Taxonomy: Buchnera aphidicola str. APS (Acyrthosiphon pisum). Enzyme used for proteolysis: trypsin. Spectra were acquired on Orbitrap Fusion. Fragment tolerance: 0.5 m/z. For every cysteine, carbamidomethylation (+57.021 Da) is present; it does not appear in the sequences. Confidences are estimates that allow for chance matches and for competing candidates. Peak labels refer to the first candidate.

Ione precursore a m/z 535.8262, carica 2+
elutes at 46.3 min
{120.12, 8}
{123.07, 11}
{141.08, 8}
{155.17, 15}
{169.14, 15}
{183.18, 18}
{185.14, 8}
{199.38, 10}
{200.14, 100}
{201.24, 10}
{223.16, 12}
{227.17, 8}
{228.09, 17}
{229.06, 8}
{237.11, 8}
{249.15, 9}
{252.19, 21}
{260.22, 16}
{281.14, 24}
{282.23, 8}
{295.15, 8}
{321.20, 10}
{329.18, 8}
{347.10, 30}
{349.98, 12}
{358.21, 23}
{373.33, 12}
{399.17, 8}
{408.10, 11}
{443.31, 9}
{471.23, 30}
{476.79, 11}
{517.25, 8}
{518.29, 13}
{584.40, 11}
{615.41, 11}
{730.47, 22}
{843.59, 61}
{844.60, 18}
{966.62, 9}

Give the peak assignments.
260.22 y2 +LK; 373.33 y3 +I; 615.41 y5 +EI; 730.47 y6 +D; 843.59 y7 +L; 228.09 b2 +NI; 200.14 a2; 844.60 y7 isotope

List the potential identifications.
NILDEIILK (confident, 99%)

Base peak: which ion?
Ion a2 is the peak at m/z 200.14: the first 2 residues (NI), charge 1+, minus CO.

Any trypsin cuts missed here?
None present.

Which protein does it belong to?
Aspartate--tRNA ligase (aspS, P57401), residues 370 to 378.

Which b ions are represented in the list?
b2.